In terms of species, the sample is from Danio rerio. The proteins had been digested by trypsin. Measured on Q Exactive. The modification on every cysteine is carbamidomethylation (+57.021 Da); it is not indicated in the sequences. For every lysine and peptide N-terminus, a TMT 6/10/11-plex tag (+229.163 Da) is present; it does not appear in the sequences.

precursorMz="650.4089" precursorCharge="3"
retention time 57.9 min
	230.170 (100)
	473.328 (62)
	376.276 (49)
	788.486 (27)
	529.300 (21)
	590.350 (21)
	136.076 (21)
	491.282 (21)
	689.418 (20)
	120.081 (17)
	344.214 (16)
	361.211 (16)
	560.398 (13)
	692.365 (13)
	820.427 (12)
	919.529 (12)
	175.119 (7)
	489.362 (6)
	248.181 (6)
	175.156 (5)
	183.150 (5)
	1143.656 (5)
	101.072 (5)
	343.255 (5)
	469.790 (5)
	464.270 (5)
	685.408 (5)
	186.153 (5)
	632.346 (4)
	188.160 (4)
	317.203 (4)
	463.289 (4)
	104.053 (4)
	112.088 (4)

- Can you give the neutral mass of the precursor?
  1948.205 Da, from (m/z − 1.00728) × 3.

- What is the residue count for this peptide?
  Length: 11 residues.

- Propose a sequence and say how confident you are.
  NFVVVMVTKPK 99%

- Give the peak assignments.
  104.053 -> Imm-M | 120.081 -> Imm-F | 230.170 -> cleaved tag | 344.214 -> b1 | 376.276 -> y1 | 463.289 -> a2 | 473.328 -> y2 | 491.282 -> b2 | 590.350 -> b3 | 689.418 -> b4 | 788.486 -> b5 | 919.529 -> b6

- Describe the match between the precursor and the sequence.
  The calculated m/z is 650.4123, so the error is -5.3 ppm.

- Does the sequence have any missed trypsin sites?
  No.

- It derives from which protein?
  UV excision repair protein RAD23 (rad23ab, Q32PS7), residues 69 to 79 (other genes whose proteins hold it: 1).